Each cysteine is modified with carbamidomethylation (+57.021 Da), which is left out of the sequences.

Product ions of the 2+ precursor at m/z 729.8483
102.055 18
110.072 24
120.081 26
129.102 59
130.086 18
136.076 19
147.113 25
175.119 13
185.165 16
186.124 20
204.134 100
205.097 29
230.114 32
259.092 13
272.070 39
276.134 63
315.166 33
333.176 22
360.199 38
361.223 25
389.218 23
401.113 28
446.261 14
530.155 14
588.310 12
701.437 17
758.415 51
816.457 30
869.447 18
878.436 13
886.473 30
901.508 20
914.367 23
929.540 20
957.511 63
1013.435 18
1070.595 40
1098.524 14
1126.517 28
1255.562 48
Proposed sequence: CQ[-17.0265]EEIDRVLEGK
Chance of being right: 0.75
Competing matches: something unlisted (confidence 0.25)
Measured neutral mass: 1457.682 Da
Peak labels:
imm. E 102.055
y1-H2O 129.102
y1-NH3 130.086
y1 147.113
y2-H2O 186.124
y2 204.134
EE internal 259.092
b2 272.070
y3-H2O 315.166
y3 333.176
b3 401.113
y4 446.261
b4 530.155
y6 701.437
y7 816.457
b7 914.367
y8 929.540
b8 1013.435
a9 1098.524
b9 1126.517
b10 1255.562

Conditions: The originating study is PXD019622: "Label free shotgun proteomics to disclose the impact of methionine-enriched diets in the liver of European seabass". The sample was sourced from Dicentrarchus labrax. Recorded for this sample: material: liver; time: 85 days of feeding. Digestion of the proteins employed trypsin. Acquisition was done on Q Exactive.